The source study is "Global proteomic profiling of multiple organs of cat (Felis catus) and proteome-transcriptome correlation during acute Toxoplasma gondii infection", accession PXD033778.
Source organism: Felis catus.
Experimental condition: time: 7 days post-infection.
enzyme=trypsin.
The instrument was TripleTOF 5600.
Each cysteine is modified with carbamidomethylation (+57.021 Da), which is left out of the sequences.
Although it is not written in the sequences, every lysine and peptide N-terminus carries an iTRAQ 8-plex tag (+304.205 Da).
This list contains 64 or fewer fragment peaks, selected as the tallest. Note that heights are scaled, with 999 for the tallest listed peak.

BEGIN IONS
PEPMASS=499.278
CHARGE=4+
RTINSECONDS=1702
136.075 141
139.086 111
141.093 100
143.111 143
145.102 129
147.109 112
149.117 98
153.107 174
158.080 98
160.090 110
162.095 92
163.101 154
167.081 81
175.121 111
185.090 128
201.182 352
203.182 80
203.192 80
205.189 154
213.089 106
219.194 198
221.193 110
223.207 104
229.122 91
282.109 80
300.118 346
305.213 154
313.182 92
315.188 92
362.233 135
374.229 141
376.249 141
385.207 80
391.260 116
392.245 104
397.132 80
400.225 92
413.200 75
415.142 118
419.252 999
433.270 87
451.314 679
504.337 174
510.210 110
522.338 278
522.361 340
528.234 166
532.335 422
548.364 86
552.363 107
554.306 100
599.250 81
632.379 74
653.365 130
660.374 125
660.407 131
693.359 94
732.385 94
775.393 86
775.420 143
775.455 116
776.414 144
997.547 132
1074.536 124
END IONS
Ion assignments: 419.252 is b1; 451.314 is y1; 532.335 is b2; 300.118 is internal-DPS; 522.361 is y2; 504.337 is a2; 305.213 is intact tag; 775.420 is b4; 997.547 is precursor^2+; 1074.536 is b7; 415.142 is internal-DPSD; 391.260 is a1; 282.109 is internal-DPS-18; 413.200 is internal-PSDL
Sequence: NIQDPSDLDAVAK
Assignment confidence: very strong, 99%
Runners-up: none close
Calculated monoisotopic mass: 1993.0941 Da; Matched intensity: 39%; Cleavages seen: 6 of 12; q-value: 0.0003; Organism: Felis catus; Observed mass: 1993.083 Da